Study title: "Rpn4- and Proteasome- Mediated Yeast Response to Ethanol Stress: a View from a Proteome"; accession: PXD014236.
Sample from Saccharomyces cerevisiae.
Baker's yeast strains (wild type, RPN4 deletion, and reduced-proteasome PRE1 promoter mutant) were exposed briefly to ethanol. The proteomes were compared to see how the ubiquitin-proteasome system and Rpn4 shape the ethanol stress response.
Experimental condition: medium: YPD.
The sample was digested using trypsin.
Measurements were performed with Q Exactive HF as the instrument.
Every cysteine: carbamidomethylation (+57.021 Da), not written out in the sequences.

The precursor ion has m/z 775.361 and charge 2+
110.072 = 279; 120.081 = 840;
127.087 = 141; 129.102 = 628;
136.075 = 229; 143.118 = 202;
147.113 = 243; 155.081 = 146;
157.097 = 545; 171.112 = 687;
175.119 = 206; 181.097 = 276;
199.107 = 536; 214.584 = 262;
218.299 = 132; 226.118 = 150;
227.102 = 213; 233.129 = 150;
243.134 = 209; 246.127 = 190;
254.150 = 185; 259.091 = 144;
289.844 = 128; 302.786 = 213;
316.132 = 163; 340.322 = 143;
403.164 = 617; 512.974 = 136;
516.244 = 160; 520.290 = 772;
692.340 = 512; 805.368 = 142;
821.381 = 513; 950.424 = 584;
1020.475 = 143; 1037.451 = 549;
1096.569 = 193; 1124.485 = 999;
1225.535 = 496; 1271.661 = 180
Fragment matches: a2 (129.102); b2 (157.097); PT-CO internal (171.112); y1 (175.119); PT-H2O internal (181.097); PT internal (199.107); GAP internal (226.118); EE internal (259.091); y4 (520.290); y6 (692.340); y7 (821.381); y8 (950.424); y9 (1037.451); y10 (1124.485); y11 (1225.535)
Best match: VGAPTSSEEGDITMR - 0.98
Modifications: none | Monoisotopic mass: 1548.7090 Da | Explained intensity: 57% | Protein's organism: Saccharomyces cerevisiae